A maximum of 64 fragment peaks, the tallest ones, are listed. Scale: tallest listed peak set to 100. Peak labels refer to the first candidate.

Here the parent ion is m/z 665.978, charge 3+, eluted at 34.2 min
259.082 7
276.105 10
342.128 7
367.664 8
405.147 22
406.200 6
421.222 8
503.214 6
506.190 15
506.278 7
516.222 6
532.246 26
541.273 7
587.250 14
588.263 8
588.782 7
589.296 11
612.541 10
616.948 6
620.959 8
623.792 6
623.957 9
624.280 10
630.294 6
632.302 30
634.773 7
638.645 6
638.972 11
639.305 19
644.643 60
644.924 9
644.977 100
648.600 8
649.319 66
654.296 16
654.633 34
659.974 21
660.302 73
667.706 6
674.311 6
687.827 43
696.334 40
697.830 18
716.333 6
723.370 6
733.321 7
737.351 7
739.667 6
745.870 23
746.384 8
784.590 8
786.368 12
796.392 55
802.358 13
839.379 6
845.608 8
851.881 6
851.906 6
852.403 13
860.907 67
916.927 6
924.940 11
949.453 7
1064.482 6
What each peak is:
649.319 → y5+
786.368 → y6+
949.453 → y7+
532.246 → y8++
588.782 → y9++
632.302 → y10++
696.334 → y11++
745.870 → y12++
796.392 → y13++
860.907 → y14++
924.940 → y15++
276.105 → b2+
405.147 → b3+
506.190 → b4+
733.321 → b6+
674.311 → b11++
623.792 → y10-NH3++
687.827 → y11-NH3++
737.351 → y12-NH3++
851.906 → y14-H2O++
852.403 → y14-NH3++
587.250 → b5-H2O+
851.881 → b14-H2O++
644.643 → precursor-CH4SO+++
659.974 → precursor-H2O+++
660.302 → precursor-NH3+++
503.214 → int(PFEQ(+0.98))
644.977 → precursor-CH4SO+++ 13C
ID: M(+15.99)QETVQSINYHPFEQ(+0.98)K (high, 95%)
Mods: oxidation on M1 and deamidation on Q15; Chemical formula: C87H130N22O30S; Calculated mass: 1994.9044 Da; Matched intensity: 70%; Backbone bonds with an ion: 11 of 15; Protein match: Olfactomedin 4 (OLFM4, F1MVJ8); Protein positions: 504-519; Protein's organism: Bos taurus

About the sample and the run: The sample comes from Bos taurus. Sample conditions: material: feces; setting: rewilded free-ranging herd, forest and coastal foraging; extract: microbial cell protein, in-gel tryptic digest. Digestion enzyme: trypsin. Note that the instrument was timsTOF Pro.